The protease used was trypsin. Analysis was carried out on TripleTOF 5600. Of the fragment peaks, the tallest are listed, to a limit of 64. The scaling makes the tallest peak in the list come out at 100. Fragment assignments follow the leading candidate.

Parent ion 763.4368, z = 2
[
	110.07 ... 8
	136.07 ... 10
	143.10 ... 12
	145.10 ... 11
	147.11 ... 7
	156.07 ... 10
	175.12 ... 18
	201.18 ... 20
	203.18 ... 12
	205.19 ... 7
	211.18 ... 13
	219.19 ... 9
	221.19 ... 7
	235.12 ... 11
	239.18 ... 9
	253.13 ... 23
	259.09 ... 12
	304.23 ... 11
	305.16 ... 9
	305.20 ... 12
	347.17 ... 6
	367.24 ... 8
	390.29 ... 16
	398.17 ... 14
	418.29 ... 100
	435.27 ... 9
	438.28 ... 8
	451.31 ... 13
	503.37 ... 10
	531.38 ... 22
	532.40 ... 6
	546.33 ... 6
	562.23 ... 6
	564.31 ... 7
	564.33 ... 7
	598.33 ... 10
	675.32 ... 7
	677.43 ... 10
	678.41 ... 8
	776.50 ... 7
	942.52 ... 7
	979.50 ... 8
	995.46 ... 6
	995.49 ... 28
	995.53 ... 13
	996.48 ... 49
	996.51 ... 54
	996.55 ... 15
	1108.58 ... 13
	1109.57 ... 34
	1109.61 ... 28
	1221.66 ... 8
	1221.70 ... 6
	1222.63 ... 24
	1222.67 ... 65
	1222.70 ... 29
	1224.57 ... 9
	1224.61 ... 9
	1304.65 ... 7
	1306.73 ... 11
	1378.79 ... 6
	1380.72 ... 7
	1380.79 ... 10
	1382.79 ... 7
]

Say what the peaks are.
- y1, 175.12
- y3, 435.27
- y4, 598.33
- y8, 995.49
- y9, 1108.58
- b1, 418.29
- b2, 531.38
- internal-PGNE, 398.17
- immonium Y, 136.07

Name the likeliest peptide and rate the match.
[iTRAQ8plex]-LLPGNEYIFR 99%